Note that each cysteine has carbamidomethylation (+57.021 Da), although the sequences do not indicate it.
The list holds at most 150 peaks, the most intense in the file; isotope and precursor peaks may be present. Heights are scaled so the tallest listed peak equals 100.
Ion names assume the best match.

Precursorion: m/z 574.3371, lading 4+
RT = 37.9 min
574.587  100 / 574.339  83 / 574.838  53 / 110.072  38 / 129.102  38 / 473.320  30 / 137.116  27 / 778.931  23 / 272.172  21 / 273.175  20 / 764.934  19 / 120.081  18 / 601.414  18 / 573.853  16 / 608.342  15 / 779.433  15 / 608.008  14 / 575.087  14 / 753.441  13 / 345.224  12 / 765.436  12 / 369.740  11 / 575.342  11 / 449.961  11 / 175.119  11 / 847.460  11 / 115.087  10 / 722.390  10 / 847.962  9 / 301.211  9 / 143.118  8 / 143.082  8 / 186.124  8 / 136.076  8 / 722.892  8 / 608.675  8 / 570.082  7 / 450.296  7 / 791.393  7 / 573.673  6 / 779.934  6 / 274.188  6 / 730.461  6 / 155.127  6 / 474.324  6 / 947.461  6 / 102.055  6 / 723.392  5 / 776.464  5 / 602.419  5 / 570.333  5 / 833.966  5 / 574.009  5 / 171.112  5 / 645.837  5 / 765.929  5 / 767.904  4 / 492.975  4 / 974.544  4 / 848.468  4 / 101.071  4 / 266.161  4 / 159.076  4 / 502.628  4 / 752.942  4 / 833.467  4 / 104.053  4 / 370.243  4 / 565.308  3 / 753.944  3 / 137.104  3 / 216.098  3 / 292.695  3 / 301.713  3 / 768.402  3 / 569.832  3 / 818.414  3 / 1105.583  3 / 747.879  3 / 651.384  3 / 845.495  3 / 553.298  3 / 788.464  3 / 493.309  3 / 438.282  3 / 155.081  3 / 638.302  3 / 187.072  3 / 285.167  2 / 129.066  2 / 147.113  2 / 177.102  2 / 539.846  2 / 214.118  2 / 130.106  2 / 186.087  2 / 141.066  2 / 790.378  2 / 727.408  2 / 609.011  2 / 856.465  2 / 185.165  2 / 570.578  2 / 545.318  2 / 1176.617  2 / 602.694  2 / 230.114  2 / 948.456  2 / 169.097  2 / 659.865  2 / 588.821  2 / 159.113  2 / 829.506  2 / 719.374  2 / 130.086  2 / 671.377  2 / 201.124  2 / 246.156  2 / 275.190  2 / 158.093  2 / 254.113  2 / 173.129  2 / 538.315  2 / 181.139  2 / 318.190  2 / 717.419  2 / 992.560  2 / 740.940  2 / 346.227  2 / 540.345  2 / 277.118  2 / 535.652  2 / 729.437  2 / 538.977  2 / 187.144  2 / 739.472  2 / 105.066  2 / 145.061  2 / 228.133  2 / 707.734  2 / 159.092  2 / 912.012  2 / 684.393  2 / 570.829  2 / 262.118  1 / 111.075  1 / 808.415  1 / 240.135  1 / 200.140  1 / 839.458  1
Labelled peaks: [(175.12, "y1+ +R"), (246.16, "y2+ +A"), (345.22, "y3+ +V"), (473.32, "y4+ +K"), (601.41, "y5+ +K"), (301.21, "y5++"), (369.74, "y6++ +H"), (539.85, "y10++"), (449.96, "y12+++ +LR"), (492.98, "y13+++ +E"), (602.69, "y16+++ +SLE"), (129.07, "b2+ +AG"), (285.17, "b3+ +R"), (818.41, "b8+"), (947.46, "b9+ +E"), (722.39, "b14++"), (778.93, "b15++ +I"), (847.46, "b16++ +H"), (565.31, "b16+++"), (608.01, "b17+++ +K"), (158.09, "y1-NH3+"), (292.70, "y5-NH3++"), (101.07, "a2+"), (569.83, "parent-H2O++++"), (570.08, "parent-NH3++++"), (574.34, "parent++++"), (143.12, "internal VA-CO"), (171.11, "internal VA"), (173.13, "internal SL-CO"), (201.12, "internal SL"), (228.13, "internal VAG"), (266.16, "internal HK"), (102.06, "immonium E"), (110.07, "immonium H"), (120.08, "immonium F"), (111.08, "immonium H isotope"), (301.71, "y5++ isotope"), (346.23, "y3+ isotope"), (370.24, "y6++ isotope"), (450.30, "y12+++ isotope"), (474.32, "y4+ isotope"), (493.31, "y13+++ isotope"), (540.35, "y10++ isotope"), (570.33, "parent-NH3++++ isotope"), (574.59, "parent++++ isotope"), (574.84, "parent++++ 2nd isotope"), (575.09, "parent++++ 3rd isotope"), (602.42, "y5+ isotope"), (608.34, "b17+++ isotope"), (608.68, "b17+++ 2nd isotope"), (609.01, "b17+++ 3rd isotope"), (722.89, "b14++ isotope"), (723.39, "b14++ 2nd isotope"), (779.43, "b15++ isotope"), (779.93, "b15++ 2nd isotope"), (847.96, "b16++ isotope"), (848.47, "b16++ 2nd isotope"), (948.46, "b9+ isotope")]
Potential peptides:
* AGRGFSLEELRVAGIHKKVAR, 0.99
Chemical formula: C101H172N34O27; Monoisotopic mass: 2293.3131 Da; Matched intensity: 60%; Bond coverage: 13 of 20; Protein: Large ribosomal subunit protein eL13 (RPL13, P26373); Taxon: Homo sapiens

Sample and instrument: The biological material was derived from Homo sapiens. Sample conditions: material: cell lysate; method: SILAC, Q Exactive; silac pair: MCF-10A vs MCF-7. Digestion was done with trypsin. MS/MS fragmentation: HCD.